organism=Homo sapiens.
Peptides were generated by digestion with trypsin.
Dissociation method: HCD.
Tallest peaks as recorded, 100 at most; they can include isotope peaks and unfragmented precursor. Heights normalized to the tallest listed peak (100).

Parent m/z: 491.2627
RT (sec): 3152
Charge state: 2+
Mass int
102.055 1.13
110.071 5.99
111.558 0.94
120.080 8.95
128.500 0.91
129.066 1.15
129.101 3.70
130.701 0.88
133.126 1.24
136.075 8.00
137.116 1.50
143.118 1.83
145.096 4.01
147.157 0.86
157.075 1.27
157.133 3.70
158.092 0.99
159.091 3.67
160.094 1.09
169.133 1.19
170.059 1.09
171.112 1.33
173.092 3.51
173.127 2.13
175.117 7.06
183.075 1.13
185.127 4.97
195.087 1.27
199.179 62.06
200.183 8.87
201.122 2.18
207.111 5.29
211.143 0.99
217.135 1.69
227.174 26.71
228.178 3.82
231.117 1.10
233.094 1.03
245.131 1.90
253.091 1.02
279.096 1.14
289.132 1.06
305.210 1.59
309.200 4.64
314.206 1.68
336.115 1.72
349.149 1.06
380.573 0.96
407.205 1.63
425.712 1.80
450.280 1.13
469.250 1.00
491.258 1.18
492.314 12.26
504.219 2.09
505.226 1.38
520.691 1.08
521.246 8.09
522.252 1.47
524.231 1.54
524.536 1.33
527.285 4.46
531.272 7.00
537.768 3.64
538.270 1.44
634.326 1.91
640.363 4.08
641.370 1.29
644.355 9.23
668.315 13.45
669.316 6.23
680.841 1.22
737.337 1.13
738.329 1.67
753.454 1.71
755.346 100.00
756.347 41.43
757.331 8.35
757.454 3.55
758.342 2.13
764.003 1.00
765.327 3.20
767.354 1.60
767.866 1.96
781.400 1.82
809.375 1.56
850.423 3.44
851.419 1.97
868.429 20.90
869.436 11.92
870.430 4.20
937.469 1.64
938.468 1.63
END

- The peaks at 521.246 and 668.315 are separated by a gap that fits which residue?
  The step is 147.069; phenylalanine (F) has residue mass 147.068 and matches it.

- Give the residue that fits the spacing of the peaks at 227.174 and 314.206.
  Taking the difference yields 87.032, in agreement with serine (S), residue mass 87.032.

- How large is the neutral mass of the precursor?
  It is 980.511 Da, since (m/z − 1.00728) × 2 gives that value.

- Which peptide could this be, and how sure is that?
  ILSFNTMR (almost certain)

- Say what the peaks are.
  120.080: Imm-F, 158.092: y1-17, 173.127: internal LS-28, 175.117: y1, 199.179: a2, 200.183: a2 isotope, 201.122: internal LS, 227.174: b2, 228.178: b2 isotope, 233.094: internal TM, 289.132: y2-17, 314.206: b3, 349.149: internal SFN, 407.205: y3, 425.712: y7-18(2+), 491.258: parent(2+), 504.219: y4-17, 505.226: y4-17 isotope, 521.246: y4, 522.252: y4 isotope, 668.315: y5, 669.316: y5 isotope, 737.337: y6-18, 755.346: y6, 756.347: y6 isotope, 850.423: y7-18, 851.419: y7-18 isotope, 868.429: y7, 869.436: y7 isotope

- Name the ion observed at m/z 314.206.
  The peak at m/z 314.206 is b3: the first 3 residues (ILS), charge 1+.